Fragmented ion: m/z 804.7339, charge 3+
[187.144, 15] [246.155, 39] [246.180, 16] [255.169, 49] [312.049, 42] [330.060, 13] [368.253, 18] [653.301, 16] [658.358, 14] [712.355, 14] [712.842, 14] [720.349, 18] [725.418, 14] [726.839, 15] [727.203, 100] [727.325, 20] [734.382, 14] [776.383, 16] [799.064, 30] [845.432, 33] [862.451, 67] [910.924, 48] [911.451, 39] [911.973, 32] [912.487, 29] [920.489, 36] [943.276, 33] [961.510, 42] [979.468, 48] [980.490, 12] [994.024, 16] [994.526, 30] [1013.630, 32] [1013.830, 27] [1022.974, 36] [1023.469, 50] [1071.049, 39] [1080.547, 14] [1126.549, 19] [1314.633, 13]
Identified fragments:
y2	246.18
y7	734.38
y8	862.45
y9	961.51
y17++	910.92
y19++	1022.97
b2	255.17
b3	368.25
b9	979.47
b10	1126.55
y10-H2O	1080.55
precursor-NH3+++	799.06
y19++ isotope	1023.47
Top candidate: [Formyl]-ILLSHTDGNFMGHVQQTMGAVK [0.40]
Measured neutral mass: 2411.180 Da

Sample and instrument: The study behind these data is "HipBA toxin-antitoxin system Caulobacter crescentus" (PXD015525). The sample material stems from Caulobacter vibrioides NA1000. Sample conditions: strain: NA1000; material: cells; genotype: wild type; time: exponential phase; medium: PYE; extract: SCX fraction, IMAC phosphopeptide enrichment. The digesting enzyme was trypsin. Setup: Q Exactive, HCD.